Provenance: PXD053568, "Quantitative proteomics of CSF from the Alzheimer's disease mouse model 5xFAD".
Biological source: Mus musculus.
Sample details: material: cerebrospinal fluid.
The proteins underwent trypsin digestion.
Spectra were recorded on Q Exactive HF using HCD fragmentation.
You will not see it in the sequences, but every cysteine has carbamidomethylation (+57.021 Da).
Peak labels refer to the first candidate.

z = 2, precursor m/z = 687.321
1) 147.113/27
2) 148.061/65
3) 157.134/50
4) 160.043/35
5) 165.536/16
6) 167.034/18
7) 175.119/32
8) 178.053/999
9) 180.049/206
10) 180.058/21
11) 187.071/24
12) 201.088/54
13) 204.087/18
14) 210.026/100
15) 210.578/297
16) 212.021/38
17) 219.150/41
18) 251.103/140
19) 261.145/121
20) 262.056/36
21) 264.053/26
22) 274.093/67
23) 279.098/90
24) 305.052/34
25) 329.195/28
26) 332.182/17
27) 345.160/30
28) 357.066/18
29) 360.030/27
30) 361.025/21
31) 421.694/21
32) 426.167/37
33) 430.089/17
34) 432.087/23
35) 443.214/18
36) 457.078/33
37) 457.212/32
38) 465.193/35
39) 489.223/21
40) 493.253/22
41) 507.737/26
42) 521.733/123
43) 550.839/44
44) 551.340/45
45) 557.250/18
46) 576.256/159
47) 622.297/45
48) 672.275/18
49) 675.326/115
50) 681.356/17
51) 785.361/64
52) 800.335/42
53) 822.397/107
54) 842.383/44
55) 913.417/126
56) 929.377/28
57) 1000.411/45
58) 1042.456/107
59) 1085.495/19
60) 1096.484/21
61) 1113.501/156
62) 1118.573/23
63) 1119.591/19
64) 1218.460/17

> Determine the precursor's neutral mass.
That works out to 1372.627 Da: (m/z − 1.00728) × 2.

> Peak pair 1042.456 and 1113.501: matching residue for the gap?
The two peaks differ by 71.045; this matches alanine (A), residue mass 71.037.

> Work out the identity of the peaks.
y1 (148.06); y2 (261.15); y3 (332.18); b9++ (421.69); y4-H2O (443.21); b10++ (457.21); b6 (493.25); b11++ (521.73); b12++ (557.25); b7 (622.30); b8 (785.36); b9 (842.38); b10 (913.42); b11 (1042.46); b12 (1113.50)

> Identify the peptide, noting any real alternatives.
{"IGGHGAEYGAEALE": 0.99}

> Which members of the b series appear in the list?
b6, b7, b8, b9, b10, b11 and b12.